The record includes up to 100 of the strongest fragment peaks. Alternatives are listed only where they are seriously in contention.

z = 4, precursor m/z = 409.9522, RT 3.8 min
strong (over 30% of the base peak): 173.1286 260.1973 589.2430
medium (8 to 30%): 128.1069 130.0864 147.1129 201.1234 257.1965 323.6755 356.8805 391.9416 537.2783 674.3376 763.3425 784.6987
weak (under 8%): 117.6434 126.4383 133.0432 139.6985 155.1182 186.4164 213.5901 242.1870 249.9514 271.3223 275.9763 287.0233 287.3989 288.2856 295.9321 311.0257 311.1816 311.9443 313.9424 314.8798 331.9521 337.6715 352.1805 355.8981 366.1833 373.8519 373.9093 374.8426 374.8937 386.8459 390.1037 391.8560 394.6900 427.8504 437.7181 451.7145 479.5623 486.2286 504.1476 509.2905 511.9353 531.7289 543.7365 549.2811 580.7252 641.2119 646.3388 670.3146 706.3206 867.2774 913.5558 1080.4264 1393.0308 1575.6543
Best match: TVPGRPEHGGNC[Carbamidomethyl]DIK
Confidence: 90%
Other possibilities: none in contention
Elemental formula: C67H109N23O23S; Theoretical neutral mass: 1635.7787 Da; Bonds covered: 6 of 14; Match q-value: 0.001; Protein's organism: Sordaria macrospora; Measured neutral mass: 1635.780 Da; Residues whose order the peaks leave open: T1-V2, G4-H8, G10-D13
Annotation: 130.0864 y1-NH3+, 133.0432 Imm-C(cam), 147.1129 y1+, 173.1286 a2+, 201.1234 b2+, 242.1870 y2-H2O+, 260.1973 y2+, 311.1816 internal PGR, 479.5623 y13+++, 537.2783 internal PGRPE, 670.3146 y12++, 674.3376 internal PGRPEH, 706.3206 y6+, 763.3425 y7+

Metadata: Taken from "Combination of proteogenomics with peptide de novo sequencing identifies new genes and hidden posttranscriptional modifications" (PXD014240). Sample from Sordaria macrospora. Experimental condition: strain: R19027 (wild type); genotype: wild type; genome: PRJNA391581; material: mycelium; time: 7 days; medium: BMM liquid medium; method: trypsin digestion, pH 8. The peptides result from digestion with trypsin.